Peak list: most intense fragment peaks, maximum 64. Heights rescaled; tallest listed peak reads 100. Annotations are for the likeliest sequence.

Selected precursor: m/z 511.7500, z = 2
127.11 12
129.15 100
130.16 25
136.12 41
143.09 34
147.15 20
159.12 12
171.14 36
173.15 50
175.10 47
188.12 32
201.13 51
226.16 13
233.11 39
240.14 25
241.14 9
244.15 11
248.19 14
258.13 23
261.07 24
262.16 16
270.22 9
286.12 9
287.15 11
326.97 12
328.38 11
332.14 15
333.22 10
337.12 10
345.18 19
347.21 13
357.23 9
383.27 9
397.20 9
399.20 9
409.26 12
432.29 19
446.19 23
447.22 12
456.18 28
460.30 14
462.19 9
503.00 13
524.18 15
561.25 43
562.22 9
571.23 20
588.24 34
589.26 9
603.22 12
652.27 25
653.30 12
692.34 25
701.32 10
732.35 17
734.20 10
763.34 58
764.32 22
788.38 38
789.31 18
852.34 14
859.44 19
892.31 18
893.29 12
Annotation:
- y1 +R, 175.10
- y3 +M(ox)S, 409.26
- y4 +D, 524.18
- y5 +Q, 652.27
- y6++ +L, 383.27
- y7 +S, 852.34
- y8++ +A, 462.19
- b2 +VA, 171.14
- b3 +S, 258.13
- y2-H2O, 244.15
- b3-H2O, 240.14
- a2, 143.09
- prec-H2O++, 503.00
- y5 13C, 653.30
Sequence: VASLQDM(ox)SR [99%]
Matched intensity: 21% | Bond coverage: 7 of 8 | Order taken from the database: M7-S8

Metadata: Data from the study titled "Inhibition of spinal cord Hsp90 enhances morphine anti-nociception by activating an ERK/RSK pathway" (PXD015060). The sample was sourced from Mus musculus. Experimental condition: material: spinal cord lysate; extract: SDS-PAGE gel slice, in-gel trypsin digest. The measurements were made on Orbitrap Fusion Lumos. The fragment scans are low resolution (about ±0.5 m/z).